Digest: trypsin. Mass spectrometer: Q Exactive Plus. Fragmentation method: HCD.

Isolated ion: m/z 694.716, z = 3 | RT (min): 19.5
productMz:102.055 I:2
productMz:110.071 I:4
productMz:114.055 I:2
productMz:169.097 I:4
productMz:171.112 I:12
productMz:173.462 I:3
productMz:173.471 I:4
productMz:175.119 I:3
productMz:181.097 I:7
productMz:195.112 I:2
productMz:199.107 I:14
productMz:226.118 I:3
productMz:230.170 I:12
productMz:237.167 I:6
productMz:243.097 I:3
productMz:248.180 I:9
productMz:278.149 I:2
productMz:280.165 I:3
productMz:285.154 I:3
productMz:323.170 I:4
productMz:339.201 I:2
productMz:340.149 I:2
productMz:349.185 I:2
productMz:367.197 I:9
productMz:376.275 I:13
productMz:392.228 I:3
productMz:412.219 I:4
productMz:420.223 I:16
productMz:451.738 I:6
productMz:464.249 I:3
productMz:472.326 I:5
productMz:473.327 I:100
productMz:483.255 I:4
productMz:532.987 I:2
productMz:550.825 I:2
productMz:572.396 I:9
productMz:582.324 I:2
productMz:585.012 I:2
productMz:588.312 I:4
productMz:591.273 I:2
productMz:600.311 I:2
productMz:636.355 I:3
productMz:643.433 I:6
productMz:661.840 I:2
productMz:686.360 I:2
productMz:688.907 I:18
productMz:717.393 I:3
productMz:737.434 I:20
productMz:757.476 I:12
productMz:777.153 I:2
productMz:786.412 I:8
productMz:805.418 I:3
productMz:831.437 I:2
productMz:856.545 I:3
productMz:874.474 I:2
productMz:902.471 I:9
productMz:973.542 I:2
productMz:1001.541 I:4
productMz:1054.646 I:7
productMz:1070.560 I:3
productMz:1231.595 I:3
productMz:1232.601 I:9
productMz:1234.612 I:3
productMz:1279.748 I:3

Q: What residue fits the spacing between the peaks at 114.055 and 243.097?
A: Subtraction gives 129.042, which matches the residue mass of glutamate (E) (129.043).

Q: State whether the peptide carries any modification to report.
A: Yes, acetylation on the N-terminus and a TMT 6/10/11-plex tag on K18.

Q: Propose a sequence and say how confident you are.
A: [Acetyl]-AEPTPAPPPQPTVNAVPK[TMT6plex] - 99%

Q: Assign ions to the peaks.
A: imm(E) at 102.055, b1 at 114.055, internal PA at 169.097, internal AV at 171.112, internal PT-H2O at 181.097, internal PP at 195.112, internal PT at 199.107, internal PQ at 226.118, intact tag at 230.170, y2^2+ at 237.167, b2 at 243.097, internal VNA at 285.154, internal PPQ at 323.170, b3 at 340.149, internal PTPA at 367.197, y1 at 376.275, internal PTVN at 412.219, internal PPPQ at 420.223, internal PTPAP at 464.249, y2 at 473.327, internal PTVNA at 483.255, y3 at 572.396, internal PTVNAV at 582.324, internal PAPPPQ at 588.312, b6-H2O at 591.273, y4 at 643.433, y11^2+ at 688.907, y12^2+ at 737.434, y5 at 757.476, y6 at 856.545, y8 at 1054.646, y10 at 1279.748

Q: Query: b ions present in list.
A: b1, b2 and b3.

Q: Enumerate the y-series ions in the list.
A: y1, y2, y3, y4, y5, y6, y8, y10, y11 and y12.

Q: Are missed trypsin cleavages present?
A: No site was missed.